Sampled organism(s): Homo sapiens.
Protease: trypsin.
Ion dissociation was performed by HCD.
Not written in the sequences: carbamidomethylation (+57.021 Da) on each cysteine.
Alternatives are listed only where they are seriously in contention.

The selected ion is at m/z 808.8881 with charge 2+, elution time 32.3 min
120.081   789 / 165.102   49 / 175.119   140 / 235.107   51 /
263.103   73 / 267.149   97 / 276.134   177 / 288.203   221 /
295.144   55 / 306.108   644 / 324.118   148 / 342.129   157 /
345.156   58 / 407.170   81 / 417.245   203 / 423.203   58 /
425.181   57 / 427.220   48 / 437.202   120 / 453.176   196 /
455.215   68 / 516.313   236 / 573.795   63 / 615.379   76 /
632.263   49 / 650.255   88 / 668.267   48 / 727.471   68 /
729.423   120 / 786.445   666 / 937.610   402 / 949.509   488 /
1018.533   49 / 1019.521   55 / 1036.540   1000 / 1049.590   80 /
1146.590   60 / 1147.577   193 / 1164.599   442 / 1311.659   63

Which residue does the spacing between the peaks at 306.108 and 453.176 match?
Difference 147.068, in line with phenylalanine (F) (residue mass 147.068).

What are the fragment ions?
175.119  y1
288.203  y2
417.245  y3
516.313  y4
615.379  y5
729.423  y6
786.445  y7
949.509  y8
1036.540  y9
1164.599  y10
1311.659  y11
306.108  b2
453.176  b3
668.267  b5
1018.533  y9-H2O
1019.521  y9-NH3
1146.590  y10-H2O
1147.577  y10-NH3
573.795  y10-H2O^2+
650.255  b5-H2O
425.181  a3
267.149  FF-CO internal
276.134  FQ internal
295.144  FF internal
423.203  FFQ internal
120.081  imm(F)

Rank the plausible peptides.
1. (+43.01)-DFFQSYGNVVELR: firm